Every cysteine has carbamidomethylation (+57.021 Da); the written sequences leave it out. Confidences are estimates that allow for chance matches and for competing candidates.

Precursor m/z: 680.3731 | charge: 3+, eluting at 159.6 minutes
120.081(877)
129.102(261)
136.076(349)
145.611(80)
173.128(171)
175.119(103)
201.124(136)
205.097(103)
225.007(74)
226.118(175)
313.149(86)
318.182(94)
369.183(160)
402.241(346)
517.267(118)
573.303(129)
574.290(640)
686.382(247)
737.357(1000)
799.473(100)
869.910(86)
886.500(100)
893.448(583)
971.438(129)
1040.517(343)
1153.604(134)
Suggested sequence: VTPQSLFILFGVYGDVQR - very strong, 99%
PTMs: none
Molecular formula: C96H147N23O26
Share of listed intensity explained: 85%
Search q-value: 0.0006
Taxon: Homo sapiens
Assigned peaks:
y1+ +R 175.119
y3+ +VQ 402.241
y4+ +D 517.267
y5+ +G 574.290
y6+ +Y 737.357
y6++ 369.183
y8+ +GV 893.448
y9+ +F 1040.517
y10+ +L 1153.604
b2+ +VT 201.124
b8+ 886.500
a2+ 173.128
FG internal 205.097
PQ internal 226.118
PQS internal 313.149
LFG internal 318.182
PQSLF internal 573.303
imm F 120.081
imm Y 136.076

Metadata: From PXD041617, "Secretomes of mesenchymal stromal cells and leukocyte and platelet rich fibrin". This sample is of Homo sapiens origin. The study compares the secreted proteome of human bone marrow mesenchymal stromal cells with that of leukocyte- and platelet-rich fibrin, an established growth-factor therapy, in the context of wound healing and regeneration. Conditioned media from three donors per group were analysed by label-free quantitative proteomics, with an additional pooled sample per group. Sample conditions: material: L-PRF conditioned medium; extract: conditioned medium, 3 kDa ultrafiltration. Protein digestion was performed with trypsin. Fragment spectra were generated by HCD and measured on LTQ Orbitrap Elite.